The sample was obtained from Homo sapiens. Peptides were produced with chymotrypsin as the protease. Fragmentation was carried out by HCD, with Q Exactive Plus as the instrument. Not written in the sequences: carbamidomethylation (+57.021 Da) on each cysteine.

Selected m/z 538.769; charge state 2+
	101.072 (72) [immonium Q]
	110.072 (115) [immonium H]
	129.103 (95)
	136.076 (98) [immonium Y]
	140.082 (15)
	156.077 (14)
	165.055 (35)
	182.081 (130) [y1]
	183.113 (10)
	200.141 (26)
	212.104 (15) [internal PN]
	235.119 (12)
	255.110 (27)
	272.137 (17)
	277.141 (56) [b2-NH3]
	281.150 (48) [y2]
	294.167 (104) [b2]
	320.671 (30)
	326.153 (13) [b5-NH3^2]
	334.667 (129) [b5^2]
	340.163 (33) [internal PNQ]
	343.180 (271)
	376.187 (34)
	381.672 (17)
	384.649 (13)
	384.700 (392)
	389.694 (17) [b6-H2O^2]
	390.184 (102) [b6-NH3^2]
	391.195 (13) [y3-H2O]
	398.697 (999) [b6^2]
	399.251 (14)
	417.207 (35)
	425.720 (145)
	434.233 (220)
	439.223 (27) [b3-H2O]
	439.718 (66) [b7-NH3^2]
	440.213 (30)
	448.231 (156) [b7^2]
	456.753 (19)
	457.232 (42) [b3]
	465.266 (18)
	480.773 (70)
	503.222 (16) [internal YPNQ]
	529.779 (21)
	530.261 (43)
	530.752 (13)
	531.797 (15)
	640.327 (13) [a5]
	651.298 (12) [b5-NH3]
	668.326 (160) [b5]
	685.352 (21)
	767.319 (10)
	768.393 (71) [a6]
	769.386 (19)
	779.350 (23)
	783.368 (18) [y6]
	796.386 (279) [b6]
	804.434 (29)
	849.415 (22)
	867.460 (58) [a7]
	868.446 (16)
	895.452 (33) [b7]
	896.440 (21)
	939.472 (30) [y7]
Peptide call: HRYPNQVY
Confidence in the match: very strong, 99%
Chemical formula: C49H69N15O13 | Monoisotopic mass: 1075.5199 Da | Explained intensity: 62% | Cleavages seen: 6 of 7 | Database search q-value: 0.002 | Protein match: Major prion protein (PRNP, P04156) | Protein positions: 155-162 | Taxon: Homo sapiens | Termini: one end was not made by the enzyme